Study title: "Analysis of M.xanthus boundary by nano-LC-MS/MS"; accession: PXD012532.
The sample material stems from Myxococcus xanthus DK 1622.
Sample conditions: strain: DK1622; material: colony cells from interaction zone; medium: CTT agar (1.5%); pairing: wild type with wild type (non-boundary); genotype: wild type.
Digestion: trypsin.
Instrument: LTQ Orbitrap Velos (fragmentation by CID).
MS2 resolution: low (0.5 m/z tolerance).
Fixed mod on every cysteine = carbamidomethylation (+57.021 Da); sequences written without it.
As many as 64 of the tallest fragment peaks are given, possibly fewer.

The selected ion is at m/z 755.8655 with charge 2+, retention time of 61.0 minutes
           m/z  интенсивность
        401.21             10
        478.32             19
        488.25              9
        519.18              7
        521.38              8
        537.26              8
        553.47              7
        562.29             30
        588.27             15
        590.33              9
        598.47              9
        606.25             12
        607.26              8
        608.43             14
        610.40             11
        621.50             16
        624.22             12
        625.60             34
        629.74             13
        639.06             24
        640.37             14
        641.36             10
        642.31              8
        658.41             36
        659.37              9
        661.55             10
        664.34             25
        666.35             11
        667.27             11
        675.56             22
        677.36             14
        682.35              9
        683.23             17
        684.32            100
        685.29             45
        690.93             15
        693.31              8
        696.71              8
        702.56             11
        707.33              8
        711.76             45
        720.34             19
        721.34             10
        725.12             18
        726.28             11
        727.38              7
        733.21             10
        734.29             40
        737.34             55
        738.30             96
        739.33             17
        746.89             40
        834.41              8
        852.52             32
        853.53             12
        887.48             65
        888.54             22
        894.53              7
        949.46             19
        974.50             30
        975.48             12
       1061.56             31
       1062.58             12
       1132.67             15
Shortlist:
  AYGSASSPIDGLVHH (confidence 99%)
Formula: C66H99N19O22
Calculated mass: 1509.7212 Da
Error: -3.1 ppm
Intensity explained: 31%
Bonds covered: 9 of 14
Protein match: Thiazole synthase (thiG, Q1D7A6)
Precursor neutral mass: 1509.716 Da
Annotation: b6-18 = 519.18; b6 = 537.26; y5 = 562.29; b7-18 = 606.25; y12^2+ = 610.40; b7 = 624.22; y13^2+ = 639.06; y6 = 677.36; a8 = 693.31; y14^2+ = 720.34; p-18^2+ = 746.89; b9 = 834.41; y8 = 887.48; y8 isotope = 888.54; b10 = 949.46; y9 = 974.50; y9 isotope = 975.48; y10 = 1061.56; y10 isotope = 1062.58; y11 = 1132.67